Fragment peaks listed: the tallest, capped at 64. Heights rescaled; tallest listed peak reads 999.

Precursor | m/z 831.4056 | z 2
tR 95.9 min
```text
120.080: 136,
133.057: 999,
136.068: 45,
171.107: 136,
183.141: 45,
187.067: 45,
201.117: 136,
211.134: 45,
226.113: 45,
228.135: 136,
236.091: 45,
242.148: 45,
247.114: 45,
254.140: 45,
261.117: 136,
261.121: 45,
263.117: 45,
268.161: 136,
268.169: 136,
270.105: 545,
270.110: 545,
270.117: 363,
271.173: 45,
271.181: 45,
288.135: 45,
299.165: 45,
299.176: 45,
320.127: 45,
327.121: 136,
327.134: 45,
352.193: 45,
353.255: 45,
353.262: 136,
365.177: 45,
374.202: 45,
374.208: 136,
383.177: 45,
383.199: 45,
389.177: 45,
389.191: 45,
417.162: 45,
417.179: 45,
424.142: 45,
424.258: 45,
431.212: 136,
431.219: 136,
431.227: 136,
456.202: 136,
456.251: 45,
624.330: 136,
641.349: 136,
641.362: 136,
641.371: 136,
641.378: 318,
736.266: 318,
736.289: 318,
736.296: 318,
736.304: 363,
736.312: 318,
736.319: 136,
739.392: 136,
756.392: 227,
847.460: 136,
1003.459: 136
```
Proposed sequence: GDLPGDFGFDPLGLGAN
Confidence: 0.80
Other possibilities: none
Peak assignments: 120.080 = immonium F, 261.121 = y(3), 365.177 = b(4)-H2O, 374.202 = y(4), 383.199 = b(4), 431.227 = y(5), 624.330 = y(7)-NH3, 641.362 = y(7), 756.392 = y(8)

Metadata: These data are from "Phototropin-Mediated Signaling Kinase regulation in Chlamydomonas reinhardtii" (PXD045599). The origin of the sample is Chlamydomonas reinhardtii. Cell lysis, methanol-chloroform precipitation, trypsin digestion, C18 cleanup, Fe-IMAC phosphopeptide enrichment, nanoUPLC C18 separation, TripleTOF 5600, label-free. Proteins were cut into peptides with trypsin. MS instrument: TripleTOF 5600.